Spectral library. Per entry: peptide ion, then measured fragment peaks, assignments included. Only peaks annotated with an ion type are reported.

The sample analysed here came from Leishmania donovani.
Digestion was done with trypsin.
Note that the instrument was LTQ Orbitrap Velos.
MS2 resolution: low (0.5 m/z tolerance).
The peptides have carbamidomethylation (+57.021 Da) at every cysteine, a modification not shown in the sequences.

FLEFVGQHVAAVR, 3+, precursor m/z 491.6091
175.11 5 y1
233.06 100 a2
243.13 3 b2-H2O
261.11 59 b2 or y7³⁺
274.26 6 y2
345.22 6 y3
347.23 3 b6²⁺
390.17 18 b3
416.28 18 y4
419.34 11 y8²⁺
515.36 10 y5
537.25 3 b4
542.42 21 y10²⁺
606.98 71 y11²⁺
636.39 13 b5
652.47 11 y6
663.43 6 y12²⁺
837.46 6 y8
1194.66 11 y11-H2O
Assignment confidence: 99%

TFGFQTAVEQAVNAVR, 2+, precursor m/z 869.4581
459.35 52 y4
493.40 19 y9²⁺
541.32 8 y5-NH3
558.46 22 y5
563.31 14 b5-H2O
629.34 49 y6
630.43 11 y6 13C
664.27 16 b6-H2O
717.31 39 y13²⁺
735.27 51 b7-H2O
740.42 13 y7-NH3
757.49 93 y7
834.42 44 b8-H2O
886.48 96 y8
963.47 14 b9-H2O
981.47 7 b9
985.57 100 y9
1056.55 86 y10
1157.65 57 y11
1162.69 16 b11-H2O
1251.64 12 a12
1261.74 18 b12-H2O
1279.65 24 b12
1447.69 10 b14-NH3
Assignment confidence: 99%

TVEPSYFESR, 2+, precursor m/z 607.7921
173.07 15 a2
175.03 3 y1
201.09 26 b2
262.08 9 y2
312.12 6 b3-H2O
330.15 18 b3
374.20 8 y3-NH3
391.12 10 y3
520.20 6 y4-H2O
538.26 7 y4
701.29 8 y5
885.34 100 y7
996.50 6 y8-H2O
1014.45 53 y8
1040.51 5 b9
Assignment confidence: 99%

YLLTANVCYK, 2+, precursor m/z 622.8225
249.07 36 a2
277.05 59 b2
310.21 7 y2
390.13 28 b3
470.21 13 y3
475.85 10 y8-H2O²⁺
491.27 18 b4
534.33 7 a5
544.28 22 b5-H2O
658.34 10 b6-H2O
683.42 21 y5
754.34 44 y6
757.49 8 b7-H2O
855.43 75 y7
968.49 100 y8
1080.54 6 b9-H2O
Assignment confidence: 99%